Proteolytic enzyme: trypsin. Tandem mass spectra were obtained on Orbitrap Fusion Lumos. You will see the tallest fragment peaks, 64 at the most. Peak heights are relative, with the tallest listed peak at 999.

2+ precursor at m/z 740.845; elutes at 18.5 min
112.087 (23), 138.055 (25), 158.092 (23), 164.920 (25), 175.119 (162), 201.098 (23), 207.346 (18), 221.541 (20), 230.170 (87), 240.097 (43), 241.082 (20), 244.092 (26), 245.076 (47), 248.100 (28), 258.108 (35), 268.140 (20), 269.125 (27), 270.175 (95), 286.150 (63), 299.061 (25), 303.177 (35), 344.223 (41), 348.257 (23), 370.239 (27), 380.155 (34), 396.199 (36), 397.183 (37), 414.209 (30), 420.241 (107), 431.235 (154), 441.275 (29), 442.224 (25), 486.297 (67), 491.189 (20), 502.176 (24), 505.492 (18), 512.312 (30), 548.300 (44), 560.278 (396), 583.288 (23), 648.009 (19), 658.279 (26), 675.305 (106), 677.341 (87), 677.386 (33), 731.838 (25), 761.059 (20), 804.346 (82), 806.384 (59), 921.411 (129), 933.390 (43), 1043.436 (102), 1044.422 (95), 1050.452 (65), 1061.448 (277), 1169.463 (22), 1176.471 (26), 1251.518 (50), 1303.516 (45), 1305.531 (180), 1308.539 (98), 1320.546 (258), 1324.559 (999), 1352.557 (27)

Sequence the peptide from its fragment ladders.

Given a precursor m/z of 740.845 and a charge of 2+, the neutral mass equals 1479.675 Da.

y series from the C-terminal end, starting value H2O + H+ (19.018):
y1 175.119: +156.101 = R
y2 303.177: +128.058 = Q
y3 431.235: +128.058 = Q
y4 560.278: +129.043 = E
y5 675.305: +115.027 = D
y6 804.346: +129.041 = E
y7 933.390: +129.044 = E
y8 1061.448: +128.058 = Q
Delta (MH+ - last y): 419.23 = D with the terminal +304.21

Take a proton (1.007) as the start and read the b series from the N-terminus:
b1 420.241: +419.234 = D with the terminal +304.21
b2 548.300: +128.059 = Q
b3 677.341: +129.041 = E
b4 806.384: +129.043 = E
b5 921.411: +115.027 = D
b6 1050.452: +129.041 = E
Delta mass, final b ion to full peptide (MH+ minus water): 412.22 = a gap, left open

The peptide matched here is [TMTpro]-DQEEDEQQR; its mass is calculated as 1479.676 Da.

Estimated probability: 99%
Matched peaks: imm(R-NH3) 112.087; y1-NH3 158.092; y1 175.119; int(QE-H2O) 240.097; int(ED) 245.076; int(QE) 258.108; y2-NH3 286.150; y2 303.177; y3-NH3 414.209; b1 420.241; y3 431.235; int(QEED) 502.176; b2 548.300; y4 560.278; y5-NH3 658.279; y5 675.305; b3 677.341; parent-H2O²⁺ 731.838; y6 804.346; b4 806.384; b5 921.411; y7 933.390; y8-H2O 1043.436; y8-NH3 1044.422; b6 1050.452; y8 1061.448